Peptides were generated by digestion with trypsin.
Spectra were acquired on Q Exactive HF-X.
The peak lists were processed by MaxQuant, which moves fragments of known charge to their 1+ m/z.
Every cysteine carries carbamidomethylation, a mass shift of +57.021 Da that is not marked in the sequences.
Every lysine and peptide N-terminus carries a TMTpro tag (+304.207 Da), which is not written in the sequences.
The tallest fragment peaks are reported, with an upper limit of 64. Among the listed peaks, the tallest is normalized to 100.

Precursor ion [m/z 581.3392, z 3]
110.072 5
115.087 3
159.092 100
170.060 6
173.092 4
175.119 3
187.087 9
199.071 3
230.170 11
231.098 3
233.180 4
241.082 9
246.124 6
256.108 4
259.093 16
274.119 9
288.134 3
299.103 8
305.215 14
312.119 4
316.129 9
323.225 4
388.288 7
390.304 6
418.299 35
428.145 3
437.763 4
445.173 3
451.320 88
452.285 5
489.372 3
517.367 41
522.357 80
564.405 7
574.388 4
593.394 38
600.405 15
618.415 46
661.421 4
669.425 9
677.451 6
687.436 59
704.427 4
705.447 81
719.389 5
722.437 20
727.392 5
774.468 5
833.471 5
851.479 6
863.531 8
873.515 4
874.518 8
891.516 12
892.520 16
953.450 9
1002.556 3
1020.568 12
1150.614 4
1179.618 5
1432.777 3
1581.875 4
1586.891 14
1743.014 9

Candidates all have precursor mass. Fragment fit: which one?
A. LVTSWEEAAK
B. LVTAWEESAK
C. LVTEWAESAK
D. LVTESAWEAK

LVTSWEEAAK (A). Match counts for b and y ions: 10 for A, 5 for B, 5 for C and 5 for D.

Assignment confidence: near certain
Peaks accounted for: 451.32: y1, 522.36: y2, 593.39: y3, 722.44: y4, 851.48: y5, 418.30: b1, 517.37: b2, 618.42: b3, 705.45: b4, 1020.57: b6, 704.43: y4-H2O, 833.47: y5-H2O, 600.41: b3-H2O, 687.44: b4-H2O, 873.52: b5-H2O, 1002.56: b6-H2O, 390.30: a1, 489.37: a2, 677.45: a4, 231.10: int(EE-CO), 241.08: int(EE-H2O), 246.12: int(SW-CO), 256.11: int(SW-H2O), 259.09: int(EE), 274.12: int(SW), 288.13: int(WE-CO), 316.13: int(WE), 445.17: int(WEE), 159.09: imm. W, 305.22: intact tag